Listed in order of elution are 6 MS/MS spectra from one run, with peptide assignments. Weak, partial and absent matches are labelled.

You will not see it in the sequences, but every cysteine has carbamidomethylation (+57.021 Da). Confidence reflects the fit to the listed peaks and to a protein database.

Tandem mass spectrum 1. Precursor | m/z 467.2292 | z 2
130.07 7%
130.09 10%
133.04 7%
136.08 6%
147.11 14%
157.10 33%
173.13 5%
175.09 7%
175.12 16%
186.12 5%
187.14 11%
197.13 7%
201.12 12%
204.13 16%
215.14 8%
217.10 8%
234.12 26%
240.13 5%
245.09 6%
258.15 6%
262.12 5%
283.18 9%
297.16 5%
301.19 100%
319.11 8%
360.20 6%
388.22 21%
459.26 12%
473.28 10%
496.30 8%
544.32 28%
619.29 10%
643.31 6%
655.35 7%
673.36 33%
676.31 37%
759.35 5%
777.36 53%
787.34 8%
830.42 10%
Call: (+43.01)-ITGCASPGK [0.90]
Modifications: carbamylation on the N-terminus
Neutral mass: 932.444 Da
What each peak is: 147.11 y1; 204.13 y2; 301.19 y3; 388.22 y4; 459.26 y5; 619.29 y6; 676.31 y7; 777.36 y8; 157.10 b1; 258.15 b2; 787.34 b8; 130.09 y1-NH3; 186.12 y2-H2O; 283.18 y3-H2O; 759.35 y8-H2O; 240.13 b2-H2O; 297.16 b3-H2O; 319.11 int(TGC); 133.04 immonium C(cam)

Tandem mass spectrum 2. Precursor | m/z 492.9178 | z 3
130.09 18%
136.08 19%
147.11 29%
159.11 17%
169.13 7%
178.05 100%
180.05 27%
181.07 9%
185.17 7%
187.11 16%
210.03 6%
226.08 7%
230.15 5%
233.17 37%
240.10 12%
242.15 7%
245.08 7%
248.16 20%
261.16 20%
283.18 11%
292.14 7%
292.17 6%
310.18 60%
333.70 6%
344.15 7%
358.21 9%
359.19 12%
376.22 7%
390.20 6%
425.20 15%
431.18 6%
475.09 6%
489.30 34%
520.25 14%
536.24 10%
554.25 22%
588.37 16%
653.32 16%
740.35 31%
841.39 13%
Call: (+43.01)-HKLDVTSVEDYK [0.90]
Modifications: carbamylation on the N-terminus
Neutral mass: 1475.732 Da
What each peak is: 147.11 y1; 310.18 y2; 425.20 y3; 554.25 y4; 653.32 y5; 740.35 y6; 841.39 y7; 181.07 b1; 130.09 y1-NH3; 292.17 y2-H2O; 536.24 y4-H2O; 292.14 b2-NH3; 520.25 b4-NH3; 344.15 int(VED); 431.18 int(SVED); 136.08 immonium Y

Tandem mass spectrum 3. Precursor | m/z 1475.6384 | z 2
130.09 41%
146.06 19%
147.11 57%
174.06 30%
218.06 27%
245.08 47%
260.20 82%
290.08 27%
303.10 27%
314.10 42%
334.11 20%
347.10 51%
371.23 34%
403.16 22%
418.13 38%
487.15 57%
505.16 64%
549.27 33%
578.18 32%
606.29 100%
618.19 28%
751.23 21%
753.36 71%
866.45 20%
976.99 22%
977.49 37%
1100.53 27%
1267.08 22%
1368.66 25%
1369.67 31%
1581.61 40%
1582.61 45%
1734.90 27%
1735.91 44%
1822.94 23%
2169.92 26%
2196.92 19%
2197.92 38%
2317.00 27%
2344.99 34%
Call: no peptide assigned
Neutral mass: 2949.262 Da

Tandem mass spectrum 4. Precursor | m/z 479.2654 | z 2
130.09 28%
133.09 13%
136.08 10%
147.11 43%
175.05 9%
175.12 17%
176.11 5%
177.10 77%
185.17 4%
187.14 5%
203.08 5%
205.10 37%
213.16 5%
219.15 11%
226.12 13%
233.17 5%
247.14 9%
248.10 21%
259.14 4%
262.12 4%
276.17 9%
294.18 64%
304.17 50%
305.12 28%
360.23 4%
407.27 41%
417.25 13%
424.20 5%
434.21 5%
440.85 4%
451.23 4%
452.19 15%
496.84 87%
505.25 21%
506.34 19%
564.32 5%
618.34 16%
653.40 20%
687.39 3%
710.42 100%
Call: (+43.01)-GFGFVLFK [0.90]
Modifications: carbamylation on the N-terminus
Neutral mass: 956.516 Da
What each peak is: 147.11 y1; 294.18 y2; 407.27 y3; 506.34 y4; 653.40 y5; 710.42 y6; 248.10 b2; 305.12 b3; 452.19 b4; 130.09 y1-NH3; 276.17 y2-H2O; 424.20 a4; 177.10 int(FG-CO); 185.17 int(VL-CO); 205.10 int(FG); 213.16 int(VL); 219.15 int(FV-CO); 247.14 int(FV); 304.17 int(GFV); 360.23 int(FVL); 417.25 int(GFVL); 451.23 int(FGFV)

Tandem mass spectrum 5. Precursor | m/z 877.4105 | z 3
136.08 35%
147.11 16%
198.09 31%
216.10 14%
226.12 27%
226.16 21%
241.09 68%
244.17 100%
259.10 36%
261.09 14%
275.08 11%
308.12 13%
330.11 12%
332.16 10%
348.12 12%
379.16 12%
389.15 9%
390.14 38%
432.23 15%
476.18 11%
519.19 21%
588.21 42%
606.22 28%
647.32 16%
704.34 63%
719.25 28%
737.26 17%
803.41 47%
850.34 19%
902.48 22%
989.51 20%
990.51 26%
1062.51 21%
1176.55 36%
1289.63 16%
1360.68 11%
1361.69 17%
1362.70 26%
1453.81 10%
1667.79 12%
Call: (+43.01)-SQMESMLISGYALNCVVGSQGMPK [0.90]
Modifications: carbamylation on the N-terminus
Neutral mass: 2629.210 Da
What each peak is: 147.11 y1; 244.17 y2; 432.23 y4; 647.32 y6; 704.34 y7; 803.41 y8; 902.48 y9; 1062.51 y10; 1176.55 y11; 1289.63 y12; 1360.68 y13; 1667.79 y16; 259.10 b2; 390.14 b3; 519.19 b4; 606.22 b5; 737.26 b6; 850.34 b7; 226.16 y2-H2O; 241.09 b2-H2O; 588.21 b5-H2O; 719.25 b6-H2O; 198.09 int(SQ-H2O); 216.10 int(SQ); 261.09 int(ME); 275.08 int(NC); 308.12 int(SGY); 330.11 int(MES-H2O); 332.16 int(SML); 348.12 int(MES); 379.16 int(SGYA); 389.15 int(QME); 476.18 int(QMES); 136.08 immonium Y; 1361.69 y13 13C; 1362.70 y13 13C2

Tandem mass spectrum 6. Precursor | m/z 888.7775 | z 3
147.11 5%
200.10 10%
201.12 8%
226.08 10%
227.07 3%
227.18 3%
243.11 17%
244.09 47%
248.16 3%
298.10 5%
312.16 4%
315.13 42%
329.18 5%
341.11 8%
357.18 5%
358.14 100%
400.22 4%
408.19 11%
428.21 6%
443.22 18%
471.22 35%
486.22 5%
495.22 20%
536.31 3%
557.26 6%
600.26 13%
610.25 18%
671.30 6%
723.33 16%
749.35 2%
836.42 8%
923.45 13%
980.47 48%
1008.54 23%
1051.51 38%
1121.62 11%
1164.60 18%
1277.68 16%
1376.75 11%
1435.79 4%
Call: (+43.01)-AQDIEAGDGTTSVVIIAGSLLDSCTK [0.85]
Modifications: carbamylation on the N-terminus
Neutral mass: 2663.311 Da
What each peak is: 147.11 y1; 248.16 y2; 408.19 y3; 495.22 y4; 610.25 y5; 723.33 y6; 836.42 y7; 923.45 y8; 980.47 y9; 1051.51 y10; 1164.60 y11; 1277.68 y12; 1376.75 y13; 243.11 b2; 358.14 b3; 471.22 b4; 600.26 b5; 671.30 b6; 226.08 b2-NH3; 341.11 b3-NH3; 443.22 a4; 201.12 int(SL); 227.18 int(II); 244.09 int(QD); 329.18 int(IAGS); 357.18 int(QDI); 486.22 int(QDIE)

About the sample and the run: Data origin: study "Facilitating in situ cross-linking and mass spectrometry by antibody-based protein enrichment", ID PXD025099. The sample was taken from Homo sapiens. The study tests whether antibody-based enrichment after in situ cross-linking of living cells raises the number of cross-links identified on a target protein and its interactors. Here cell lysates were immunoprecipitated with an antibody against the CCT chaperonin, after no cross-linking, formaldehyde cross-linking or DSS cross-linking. Sample details: treatment: no cross-linker; extract: anti-CCT antibody immunoprecipitation. Protein cleavage by trypsin. Data were collected with HCD fragmentation on Q Exactive HF.